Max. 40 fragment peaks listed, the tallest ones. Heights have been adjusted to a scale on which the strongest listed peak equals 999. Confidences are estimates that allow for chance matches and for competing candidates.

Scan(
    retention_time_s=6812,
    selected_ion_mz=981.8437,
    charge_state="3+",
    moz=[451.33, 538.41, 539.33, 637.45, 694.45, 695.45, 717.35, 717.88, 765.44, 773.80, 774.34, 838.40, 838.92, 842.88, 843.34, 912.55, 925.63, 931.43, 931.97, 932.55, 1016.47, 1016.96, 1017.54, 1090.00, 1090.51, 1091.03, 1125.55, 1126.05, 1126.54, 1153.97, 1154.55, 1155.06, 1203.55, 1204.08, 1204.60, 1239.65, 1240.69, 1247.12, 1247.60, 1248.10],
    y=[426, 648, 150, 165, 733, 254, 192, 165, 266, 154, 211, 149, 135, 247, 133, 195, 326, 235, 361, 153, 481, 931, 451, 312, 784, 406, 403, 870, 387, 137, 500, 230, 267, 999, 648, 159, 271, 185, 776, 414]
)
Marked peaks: y1 (451.33), y2 (538.41), y2 M+1 (539.33), y3 (637.45), y4 (694.45), y4 M+1 (695.45), b10^2+ (717.35), y5 (765.44), b11^2+ (774.34), b12^2+ (838.40), y6 (912.55), b14^2+ (931.43), b16^2+ (1016.96), b17^2+ (1090.51), b18^2+ (1125.55), b19^2+ (1154.55), b20^2+ (1204.08), b21^2+ (1247.60)
Suggested sequence: [+304.2071]-LEPDDAMEEVLEDAVAFAGVSK[+304.2071]
P(correct): 90%
Monoisotopic mass: 2942.5080 Da
Precursor error: +0.4 ppm
Intensity explained: 54%
Bonds covered: 10 of 21
Taxon: Streptomyces formicae
Observed mass: 2942.509 Da
Order not shown by the fragments: L1-V10, D13-A14, V15-A16

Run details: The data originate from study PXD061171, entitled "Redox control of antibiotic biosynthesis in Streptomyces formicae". The material is from Streptomyces formicae. Conditions of this sample: material: whole-cell biomass; medium: SFM agar; time: 5 days growth. Protein digestion was performed with trypsin. Acquired on Orbitrap Eclipse with CID. Expect fragment mass errors of up to 0.5 m/z.